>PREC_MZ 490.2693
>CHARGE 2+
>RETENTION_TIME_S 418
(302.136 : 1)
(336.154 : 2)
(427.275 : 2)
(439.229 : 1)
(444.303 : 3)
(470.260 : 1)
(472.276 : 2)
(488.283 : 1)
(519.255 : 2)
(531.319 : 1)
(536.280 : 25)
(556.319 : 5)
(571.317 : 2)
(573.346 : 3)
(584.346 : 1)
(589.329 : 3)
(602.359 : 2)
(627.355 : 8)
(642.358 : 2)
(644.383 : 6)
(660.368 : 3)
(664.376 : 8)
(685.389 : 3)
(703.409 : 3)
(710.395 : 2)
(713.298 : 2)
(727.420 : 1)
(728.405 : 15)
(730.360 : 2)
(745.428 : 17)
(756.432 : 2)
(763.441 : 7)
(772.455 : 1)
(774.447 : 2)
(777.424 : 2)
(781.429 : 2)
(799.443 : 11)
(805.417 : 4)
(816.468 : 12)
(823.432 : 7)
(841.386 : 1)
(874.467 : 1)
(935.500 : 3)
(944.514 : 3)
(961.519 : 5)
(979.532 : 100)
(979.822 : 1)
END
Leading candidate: YATAEIRR
Conf.: secure, 99%
Mods: none
Molecular formula: C42H70N14O13
Calculated mass: 978.5247 Da
Precursor error: -0.6 ppm
Matched intensity: 65%
Cleavages seen: 6 of 7
Protein match: Ganglioside-induced differentiation-associated protein 1-like 1 (Gdap1l1, Q8VE33)
Location: 179-186
Observed mass: 978.524 Da
Order not fixed by the main ion series: I6-R7
Fragment matches: y3 444.303 | y4 573.346 | y5 644.383 | y6 745.428 | y7 816.468 | b3 336.154 | b7 805.417 | y3-NH3 427.275 | y4-NH3 556.319 | y5-NH3 627.355 | y6-H2O 727.420 | y6-NH3 728.405 | y7-NH3 799.443 | a7 777.424 | precursor 979.532 | int TAE 302.136

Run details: Source species: Mus musculus. The sample: extract: BONCAT-labelled protein enrichment (DBCO beads). Enzymatic digestion was performed using trypsin. What were the spectra measured on? timsTOF Pro.